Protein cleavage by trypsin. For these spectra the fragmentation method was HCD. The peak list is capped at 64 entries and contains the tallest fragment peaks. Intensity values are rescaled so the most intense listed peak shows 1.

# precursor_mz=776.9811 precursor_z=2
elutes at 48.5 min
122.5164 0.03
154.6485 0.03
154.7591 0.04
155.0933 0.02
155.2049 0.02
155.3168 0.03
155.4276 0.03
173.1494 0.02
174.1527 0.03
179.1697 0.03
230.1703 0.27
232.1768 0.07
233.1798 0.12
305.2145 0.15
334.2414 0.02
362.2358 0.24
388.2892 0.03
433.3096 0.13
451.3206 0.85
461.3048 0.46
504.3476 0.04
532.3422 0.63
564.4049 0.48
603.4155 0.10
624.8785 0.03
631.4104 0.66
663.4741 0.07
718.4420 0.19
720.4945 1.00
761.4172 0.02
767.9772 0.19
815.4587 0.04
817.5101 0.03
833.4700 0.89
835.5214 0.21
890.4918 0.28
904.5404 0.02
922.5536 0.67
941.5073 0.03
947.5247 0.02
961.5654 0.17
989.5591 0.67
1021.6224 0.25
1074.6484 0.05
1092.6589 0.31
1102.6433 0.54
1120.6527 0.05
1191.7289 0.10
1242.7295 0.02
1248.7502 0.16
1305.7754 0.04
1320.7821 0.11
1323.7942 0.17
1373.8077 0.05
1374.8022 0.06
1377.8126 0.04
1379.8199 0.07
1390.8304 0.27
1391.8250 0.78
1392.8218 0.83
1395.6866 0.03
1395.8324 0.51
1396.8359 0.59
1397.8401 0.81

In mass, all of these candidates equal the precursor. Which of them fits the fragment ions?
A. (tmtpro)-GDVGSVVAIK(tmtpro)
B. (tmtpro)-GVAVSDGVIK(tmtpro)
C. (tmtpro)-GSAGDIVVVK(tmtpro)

B, (tmtpro)-GVAVSDGVIK(tmtpro).

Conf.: 99%
What each peak is:
y(4): 720.4945
b(6): 833.4700
y(1): 451.3206
b(8): 989.5591
y(6): 922.5536
b(4): 631.4104
b(3): 532.3422
b(9): 1102.6433
y(2): 564.4049
b(2): 461.3048
y(8): 1092.6589
b(7): 890.4918
y(7): 1021.6224
b(1): 362.2358
y(5): 835.5214
b(5): 718.4420
parent-H2O^2+: 767.9772
a(8): 961.5654
whole tag: 305.2145
a(2): 433.3096
y(9): 1191.7289
a(4): 603.4155
y(3): 663.4741
y(8)-H2O: 1074.6484
a(3): 504.3476
b(6)-H2O: 815.4587
y(5)-H2O: 817.5101
a(1): 334.2414
y(6)-H2O: 904.5404